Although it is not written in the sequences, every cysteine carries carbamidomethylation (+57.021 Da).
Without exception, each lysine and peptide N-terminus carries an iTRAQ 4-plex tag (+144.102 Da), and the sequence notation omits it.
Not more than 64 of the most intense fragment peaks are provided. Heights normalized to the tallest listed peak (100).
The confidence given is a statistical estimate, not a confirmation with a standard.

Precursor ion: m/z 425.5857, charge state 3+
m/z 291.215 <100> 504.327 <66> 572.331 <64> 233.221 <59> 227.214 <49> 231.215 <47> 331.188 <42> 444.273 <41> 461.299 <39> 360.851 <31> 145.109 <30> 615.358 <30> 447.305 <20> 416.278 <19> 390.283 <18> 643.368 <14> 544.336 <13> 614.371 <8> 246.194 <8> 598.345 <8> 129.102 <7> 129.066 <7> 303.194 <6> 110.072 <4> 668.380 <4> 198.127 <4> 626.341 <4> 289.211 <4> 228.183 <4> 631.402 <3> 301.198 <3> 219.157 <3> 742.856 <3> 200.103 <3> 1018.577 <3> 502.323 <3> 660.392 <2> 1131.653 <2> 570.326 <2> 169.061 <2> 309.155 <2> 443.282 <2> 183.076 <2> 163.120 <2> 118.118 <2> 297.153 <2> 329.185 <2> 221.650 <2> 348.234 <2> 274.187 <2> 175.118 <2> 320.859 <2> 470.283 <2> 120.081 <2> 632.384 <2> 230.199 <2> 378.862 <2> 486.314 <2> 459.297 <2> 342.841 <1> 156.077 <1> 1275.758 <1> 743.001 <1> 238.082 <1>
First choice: WLQAQGGVK
Posterior probability: 99%
Calculated mass: 1273.7386 Da; Share of listed intensity explained: 58%; Cleavages seen: 8 of 8; From protein: Phosphoserine aminotransferase (serC, Q5F7A0); Residues: 260-268; Species: Neisseria gonorrhoeae; Precursor neutral mass: 1273.735 Da; Stretches of unproven order: none
Explained peaks: 145.109 = whole tag, 200.103 = int QA, 274.187 = y1-NH3, 291.215 = y1, 303.194 = a1, 331.188 = b1, 390.283 = y2, 416.278 = a2, 444.273 = b2, 447.305 = y3, 486.314 = y4-H2O, 504.327 = y4, 544.336 = a3, 572.331 = b3, 615.358 = y5-NH3, 626.341 = b4-NH3, 632.384 = y5, 643.368 = b4

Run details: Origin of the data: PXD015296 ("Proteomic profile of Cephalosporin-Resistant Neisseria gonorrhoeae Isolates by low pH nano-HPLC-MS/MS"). Species of origin: Neisseria gonorrhoeae. Digest: trypsin. Analysis was carried out on Q Exactive.